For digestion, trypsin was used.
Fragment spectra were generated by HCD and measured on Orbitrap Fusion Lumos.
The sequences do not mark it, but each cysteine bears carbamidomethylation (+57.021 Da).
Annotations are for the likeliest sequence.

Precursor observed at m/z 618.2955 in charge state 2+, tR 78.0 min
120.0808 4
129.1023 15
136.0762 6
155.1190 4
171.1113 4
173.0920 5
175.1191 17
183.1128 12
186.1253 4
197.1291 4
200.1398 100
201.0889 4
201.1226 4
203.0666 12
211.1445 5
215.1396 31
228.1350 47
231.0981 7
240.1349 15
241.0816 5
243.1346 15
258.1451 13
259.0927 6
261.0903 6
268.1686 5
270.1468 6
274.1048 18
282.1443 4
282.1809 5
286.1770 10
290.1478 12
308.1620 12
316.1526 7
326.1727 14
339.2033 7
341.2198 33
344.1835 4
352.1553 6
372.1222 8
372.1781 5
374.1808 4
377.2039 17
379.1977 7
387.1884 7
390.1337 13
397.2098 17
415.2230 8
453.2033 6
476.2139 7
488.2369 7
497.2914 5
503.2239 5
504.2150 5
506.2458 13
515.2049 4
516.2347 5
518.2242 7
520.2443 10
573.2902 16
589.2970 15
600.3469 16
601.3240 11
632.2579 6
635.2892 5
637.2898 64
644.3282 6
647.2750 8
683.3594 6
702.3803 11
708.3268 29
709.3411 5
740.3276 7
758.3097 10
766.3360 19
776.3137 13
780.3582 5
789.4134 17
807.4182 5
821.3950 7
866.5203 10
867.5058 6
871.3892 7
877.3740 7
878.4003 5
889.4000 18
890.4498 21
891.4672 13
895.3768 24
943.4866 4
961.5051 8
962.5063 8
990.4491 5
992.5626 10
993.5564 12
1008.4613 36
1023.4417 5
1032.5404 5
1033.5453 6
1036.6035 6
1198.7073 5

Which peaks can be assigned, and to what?
y3 at 377.2039, y4 at 506.2458, y5 at 635.2892, y6 at 766.3360, y7 at 895.3768, y8 at 1008.4613, b2 at 228.1350, b3 at 341.2198, y2-18 at 231.0981, y4-18 at 488.2369, y7-18 at 877.3740, y8-18 at 990.4491, a2 at 200.1398, internal EME-18 at 372.1222, internal EEK at 387.1884, internal EME at 390.1337, internal EEKE at 516.2347

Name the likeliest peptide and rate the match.
NLIEMEEKET (confidence 0.99)

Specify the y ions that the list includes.
y3, y4, y5, y6, y7 and y8.